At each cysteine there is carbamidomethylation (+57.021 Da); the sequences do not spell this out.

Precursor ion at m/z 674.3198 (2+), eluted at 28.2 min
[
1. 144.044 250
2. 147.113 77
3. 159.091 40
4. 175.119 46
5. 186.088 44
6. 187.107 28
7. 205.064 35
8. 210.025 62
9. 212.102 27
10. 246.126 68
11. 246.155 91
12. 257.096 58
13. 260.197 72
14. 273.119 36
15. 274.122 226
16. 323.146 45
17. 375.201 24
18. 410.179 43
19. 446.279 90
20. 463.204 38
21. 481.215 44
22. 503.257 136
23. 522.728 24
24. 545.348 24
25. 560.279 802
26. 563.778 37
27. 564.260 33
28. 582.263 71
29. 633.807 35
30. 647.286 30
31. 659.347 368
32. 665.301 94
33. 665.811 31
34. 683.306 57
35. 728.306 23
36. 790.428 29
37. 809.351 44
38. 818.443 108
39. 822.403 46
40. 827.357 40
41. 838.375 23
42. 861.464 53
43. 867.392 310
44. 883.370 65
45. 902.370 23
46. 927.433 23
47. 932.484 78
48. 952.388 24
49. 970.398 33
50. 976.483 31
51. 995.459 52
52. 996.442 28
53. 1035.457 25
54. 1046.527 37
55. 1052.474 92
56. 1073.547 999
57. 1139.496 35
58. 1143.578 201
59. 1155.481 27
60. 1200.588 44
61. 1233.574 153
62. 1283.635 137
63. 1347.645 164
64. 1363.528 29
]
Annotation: [(274.122, "a3"), (1143.578, "y10"), (1347.645, "prec"), (818.443, "y7"), (446.279, "y3"), (932.484, "y8"), (147.113, "y1"), (260.197, "y2"), (1200.588, "y11"), (159.091, "Imm-W"), (1046.527, "y9"), (563.778, "y10-NH3^2+"), (205.064, "b2"), (665.811, "prec-NH3^2+"), (545.348, "y4"), (902.370, "b9"), (838.375, "b9-CH4SO")]
Peptide call: M[+15.9949]GPNNGSEVWLK
Certainty: 99%
Also possible: nothing close
Modified residues: oxidation on M1
Monoisotopic mass: 1346.6289 Da
Precursor error: -2.8 ppm
Intensity explained: 21%
Measured neutral mass: 1346.625 Da
Order not fixed by the main ion series: G6-E8

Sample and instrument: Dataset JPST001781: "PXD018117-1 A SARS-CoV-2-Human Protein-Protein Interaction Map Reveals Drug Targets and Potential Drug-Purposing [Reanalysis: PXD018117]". Proteolytic enzyme: trypsin. MS/MS acquired on Q Exactive Plus.